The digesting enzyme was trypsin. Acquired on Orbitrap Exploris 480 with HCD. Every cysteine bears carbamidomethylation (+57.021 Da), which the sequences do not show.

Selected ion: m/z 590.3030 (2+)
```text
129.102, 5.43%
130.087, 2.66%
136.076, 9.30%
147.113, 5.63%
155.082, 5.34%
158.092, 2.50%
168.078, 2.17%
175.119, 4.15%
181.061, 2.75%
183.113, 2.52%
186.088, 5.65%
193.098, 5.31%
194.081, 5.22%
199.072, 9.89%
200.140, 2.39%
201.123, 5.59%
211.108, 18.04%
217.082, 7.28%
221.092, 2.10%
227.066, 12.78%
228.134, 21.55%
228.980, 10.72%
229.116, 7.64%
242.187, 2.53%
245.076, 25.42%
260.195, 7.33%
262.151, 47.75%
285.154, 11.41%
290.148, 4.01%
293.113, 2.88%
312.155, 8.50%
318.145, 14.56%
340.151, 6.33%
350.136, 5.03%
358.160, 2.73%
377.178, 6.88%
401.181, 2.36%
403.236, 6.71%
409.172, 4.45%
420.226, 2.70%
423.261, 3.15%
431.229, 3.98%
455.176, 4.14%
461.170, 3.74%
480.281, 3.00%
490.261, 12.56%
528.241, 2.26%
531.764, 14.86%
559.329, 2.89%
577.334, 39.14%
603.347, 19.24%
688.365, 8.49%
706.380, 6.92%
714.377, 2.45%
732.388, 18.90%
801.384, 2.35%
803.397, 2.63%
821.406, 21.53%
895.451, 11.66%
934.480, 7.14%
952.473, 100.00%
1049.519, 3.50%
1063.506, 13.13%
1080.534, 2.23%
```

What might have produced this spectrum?
VQGYEIIDSR (confidence 99%)

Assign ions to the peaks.
952.473 [y8]; 262.151 [y2]; 228.134 [b2]; 603.347 [y5]; 732.388 [y6]; 211.108 [b2-NH3]; 531.764 [y9-H2O(2+)]; 1063.506 [y9-NH3]; 490.261 [y4]; 895.451 [y7]; 285.154 [b3]; 136.076 [immonium Y]; 377.178 [y3]; 186.088 [int. QG]; 193.098 [int. GY-CO]; 350.136 [int. GYE]; 175.119 [y1]; 293.113 [int. YE]; 158.092 [y1-NH3]; 714.377 [y6-H2O]; 200.140 [a2]; 1080.534 [y9]; 221.092 [int. GY]

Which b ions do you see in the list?
b2 and b3.

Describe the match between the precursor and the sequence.
m/z calculated: 590.3039. Resulting error: -1.4 ppm.

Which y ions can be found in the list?
y1, y2, y3, y4, y5, y6, y7, y8 and y9.

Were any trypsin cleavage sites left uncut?
The peptide contains none.